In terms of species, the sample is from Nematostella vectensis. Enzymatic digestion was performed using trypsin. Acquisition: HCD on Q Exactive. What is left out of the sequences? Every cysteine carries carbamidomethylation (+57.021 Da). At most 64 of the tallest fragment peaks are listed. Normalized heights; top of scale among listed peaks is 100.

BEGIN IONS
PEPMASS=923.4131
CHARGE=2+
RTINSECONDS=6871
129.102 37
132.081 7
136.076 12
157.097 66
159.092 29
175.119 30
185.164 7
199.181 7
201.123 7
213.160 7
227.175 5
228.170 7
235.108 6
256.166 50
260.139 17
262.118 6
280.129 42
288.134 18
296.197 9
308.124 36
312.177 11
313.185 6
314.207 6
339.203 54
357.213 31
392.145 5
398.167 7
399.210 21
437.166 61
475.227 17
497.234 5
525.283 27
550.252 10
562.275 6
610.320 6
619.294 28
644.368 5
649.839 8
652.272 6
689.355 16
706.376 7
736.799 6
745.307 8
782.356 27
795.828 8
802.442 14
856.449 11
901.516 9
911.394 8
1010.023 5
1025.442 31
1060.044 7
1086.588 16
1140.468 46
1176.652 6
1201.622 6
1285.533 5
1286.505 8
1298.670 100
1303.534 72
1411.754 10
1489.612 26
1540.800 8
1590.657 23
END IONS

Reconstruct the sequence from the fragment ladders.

Precursor record: m/z 923.4131 | charge 2+ | neutral mass 1844.812 Da.

For the y series, read from the C-terminus and start from water plus a proton (19.018):
y1 175.119: +156.101 = R
y2 312.177: +137.058 = H
y3 399.210: +87.033 = S
y4 562.275: +163.065 = Y
y5 619.294: +57.019 = G
y6 782.356: +163.062 = Y
y7 911.394: +129.038 = E
y8 1025.442: +114.048 = N
y9 1140.468: +115.026 = D
y10 1303.534: +163.066 = Y
y11 1489.612: +186.078 = W
y12 1590.657: +101.045 = T
Beyond the last y ion, up to the whole peptide (MH+): 255.16 = maybe R + V; order not shown

b series from the N-terminal end, starting value H+ (1.007):
b 157.097: +156.090 = maybe R, or G + V; order not shown
b 256.166: +99.069 = V
b 357.213: +101.047 = T

Together the steps give [156.090]VTWYDNEYGYSHR, with each open stretch written as its mass.

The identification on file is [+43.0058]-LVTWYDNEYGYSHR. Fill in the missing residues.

The gap of 156.090 is [+43.0058]-L, calculated 156.090.
Total: 1844.812 Da calculated, 1844.812 Da from the precursor.

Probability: 90%
Peak annotations: y1 = 175.119, y2 = 312.177, y3 = 399.210, y4 = 562.275, y5 = 619.294, y6 = 782.356, y7 = 911.394, y8 = 1025.442, y9 = 1140.468, y10 = 1303.534, y10^2 = 652.272, y11 = 1489.612, y11^2 = 745.307, y12 = 1590.657, y12^2 = 795.828, b1 = 157.097, b2 = 256.166, b3 = 357.213, y10-18 = 1285.533, y10-17 = 1286.505, y11-17^2 = 736.799, b3-18 = 339.203, b4-18 = 525.283, a1 = 129.102, a2 = 228.170, internal VT = 201.123, internal TW-28 = 260.139, internal TW = 288.134, internal GYS = 308.124, immonium Y = 136.076, immonium W = 159.092